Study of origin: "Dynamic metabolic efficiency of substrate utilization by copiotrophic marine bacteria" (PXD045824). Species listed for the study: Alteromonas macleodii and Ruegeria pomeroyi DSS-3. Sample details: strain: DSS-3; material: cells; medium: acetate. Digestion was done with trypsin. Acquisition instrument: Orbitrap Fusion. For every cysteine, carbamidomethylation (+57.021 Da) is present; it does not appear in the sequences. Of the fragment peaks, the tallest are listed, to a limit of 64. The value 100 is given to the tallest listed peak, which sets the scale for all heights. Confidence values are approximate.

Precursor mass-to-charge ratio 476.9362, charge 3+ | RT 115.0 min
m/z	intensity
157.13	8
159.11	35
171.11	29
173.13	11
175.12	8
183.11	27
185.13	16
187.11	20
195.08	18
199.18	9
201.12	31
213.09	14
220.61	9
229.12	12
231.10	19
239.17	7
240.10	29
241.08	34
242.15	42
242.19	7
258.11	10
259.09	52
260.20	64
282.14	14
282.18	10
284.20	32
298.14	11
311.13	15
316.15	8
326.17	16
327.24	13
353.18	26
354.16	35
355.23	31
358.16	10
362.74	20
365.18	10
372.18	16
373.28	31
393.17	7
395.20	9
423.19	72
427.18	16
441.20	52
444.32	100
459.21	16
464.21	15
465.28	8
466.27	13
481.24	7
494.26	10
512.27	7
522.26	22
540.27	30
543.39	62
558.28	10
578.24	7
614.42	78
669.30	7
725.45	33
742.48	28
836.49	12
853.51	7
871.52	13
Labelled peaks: {"260.20": "y2 +IK", "373.28": "y3 +L", "444.32": "y4 +A", "543.39": "y5 +V", "614.42": "y6 +A", "742.48": "y7 +Q", "871.52": "y8 +E", "259.09": "b2 +EE", "372.18": "b3 +L", "459.21": "b4 +S", "558.28": "b5 +V", "242.19": "y2-18", "725.45": "y7-17", "853.51": "y8-18", "241.08": "b2-18", "354.16": "b3-18", "441.20": "b4-18", "540.27": "b5-18", "669.30": "b6-18", "231.10": "a2", "157.13": "int AL-28", "159.11": "int SV-28", "171.11": "int AV", "173.13": "int LS-28", "183.11": "int LS-18", "185.13": "int AL", "187.11": "int SV", "201.12": "int LS", "229.12": "int VE", "240.10": "int EQ-18", "242.15": "int AVA", "258.11": "int EQ", "284.20": "int VAL", "298.14": "int SVE-18", "316.15": "int SVE", "355.23": "int AVAL"}
Peptide matches:
- EELSVEQAVALIK - near certain, 99%
Elemental formula: C63H109N15O22
Monoisotopic mass: 1427.7872 Da
Precursor mass error: -0.3 ppm
Bond coverage: 10 of 12
Species: Ruegeria pomeroyi
Observed mass: 1427.787 Da
Stretches of unproven order: I12-K13